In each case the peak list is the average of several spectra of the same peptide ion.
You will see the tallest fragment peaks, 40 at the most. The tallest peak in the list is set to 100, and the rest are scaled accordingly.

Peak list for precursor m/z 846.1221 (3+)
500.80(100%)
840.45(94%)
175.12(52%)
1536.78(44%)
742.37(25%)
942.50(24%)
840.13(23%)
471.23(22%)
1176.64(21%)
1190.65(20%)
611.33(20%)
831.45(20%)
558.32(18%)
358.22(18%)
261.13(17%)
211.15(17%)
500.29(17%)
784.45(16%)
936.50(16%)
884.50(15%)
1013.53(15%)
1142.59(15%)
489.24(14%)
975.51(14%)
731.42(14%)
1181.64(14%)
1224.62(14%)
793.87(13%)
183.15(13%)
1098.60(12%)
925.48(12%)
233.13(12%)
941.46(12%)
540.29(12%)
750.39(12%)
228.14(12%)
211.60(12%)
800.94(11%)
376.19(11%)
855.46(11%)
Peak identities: y1+ 175.12, y9++ 500.80, y10++ 558.32, y15++ 800.94, y18++ 975.51, y22++ 1190.65, b8+ 936.50, b14+ 1536.78, b22++ 1181.64, y8-NH3+ 884.50, y10-NH3+ 1098.60, parent-NH3+++ 840.45
Putative peptide: RFGLLGYEAATLEDVGREIGLTR (confidence 0.90)
Theoretical neutral mass: 2535.3445 Da
Matched intensity: 48%
Protein: RNA polymerase sigma factor RpoS (rpoS, P13445)

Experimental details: Derived from Escherichia coli. Fragmented using HCD.